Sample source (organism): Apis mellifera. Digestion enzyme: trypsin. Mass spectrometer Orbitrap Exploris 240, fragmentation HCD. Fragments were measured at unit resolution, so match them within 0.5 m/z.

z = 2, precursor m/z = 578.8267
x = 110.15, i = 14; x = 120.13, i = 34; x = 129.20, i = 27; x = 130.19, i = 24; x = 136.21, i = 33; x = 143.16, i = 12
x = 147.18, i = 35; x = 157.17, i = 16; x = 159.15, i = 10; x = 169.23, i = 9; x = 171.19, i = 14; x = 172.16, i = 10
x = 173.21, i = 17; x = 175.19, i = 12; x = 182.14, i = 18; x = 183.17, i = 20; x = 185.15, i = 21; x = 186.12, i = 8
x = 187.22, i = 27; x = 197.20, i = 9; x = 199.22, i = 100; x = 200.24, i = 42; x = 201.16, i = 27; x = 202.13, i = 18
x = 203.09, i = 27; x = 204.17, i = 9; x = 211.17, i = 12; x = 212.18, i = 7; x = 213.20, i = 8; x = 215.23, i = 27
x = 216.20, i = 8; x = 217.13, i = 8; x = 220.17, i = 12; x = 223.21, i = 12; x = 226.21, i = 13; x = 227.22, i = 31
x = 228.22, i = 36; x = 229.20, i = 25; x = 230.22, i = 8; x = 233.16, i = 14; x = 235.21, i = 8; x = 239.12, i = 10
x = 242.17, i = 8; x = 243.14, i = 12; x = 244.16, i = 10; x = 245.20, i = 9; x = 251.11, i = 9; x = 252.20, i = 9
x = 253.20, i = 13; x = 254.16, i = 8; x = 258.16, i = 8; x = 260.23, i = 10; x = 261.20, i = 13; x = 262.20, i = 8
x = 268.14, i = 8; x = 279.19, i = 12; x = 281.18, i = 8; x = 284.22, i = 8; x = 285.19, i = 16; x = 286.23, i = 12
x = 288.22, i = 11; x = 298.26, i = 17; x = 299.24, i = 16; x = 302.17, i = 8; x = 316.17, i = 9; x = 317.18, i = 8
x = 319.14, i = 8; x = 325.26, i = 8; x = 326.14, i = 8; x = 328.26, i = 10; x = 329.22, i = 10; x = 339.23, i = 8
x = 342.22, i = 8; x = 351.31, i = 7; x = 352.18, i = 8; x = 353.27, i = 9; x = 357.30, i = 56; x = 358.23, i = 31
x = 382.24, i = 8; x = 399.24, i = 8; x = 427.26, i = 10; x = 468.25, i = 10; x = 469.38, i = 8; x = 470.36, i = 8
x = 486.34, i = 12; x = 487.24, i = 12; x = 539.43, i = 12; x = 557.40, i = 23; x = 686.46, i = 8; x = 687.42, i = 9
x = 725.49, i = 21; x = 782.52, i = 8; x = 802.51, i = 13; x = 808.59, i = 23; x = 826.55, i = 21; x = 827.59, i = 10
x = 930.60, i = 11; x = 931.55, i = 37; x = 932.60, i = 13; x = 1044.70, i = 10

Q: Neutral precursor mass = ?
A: The value is 1155.639 Da, the product of (m/z − 1.00728) and 2.

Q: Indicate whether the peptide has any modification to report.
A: No reportable modification.

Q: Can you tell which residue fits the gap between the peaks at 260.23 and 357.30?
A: The distance between the peaks is 97.07, which fits the residue mass of proline (P), 97.05.

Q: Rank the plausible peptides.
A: IIEDTVEPLK (99%)

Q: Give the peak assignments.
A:
- 129.20: y1-H2O
- 147.18: y1
- 199.22: a2
- 227.22: b2
- 242.17: y2-H2O
- 260.23: y2
- 284.22: y5-H2O++
- 328.26: a3
- 357.30: y3
- 486.34: y4
- 686.46: y6
- 782.52: b7-H2O
- 930.60: y8

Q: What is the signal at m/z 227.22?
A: It is b2 at m/z 227.22: the first 2 residues (II), charge 1+.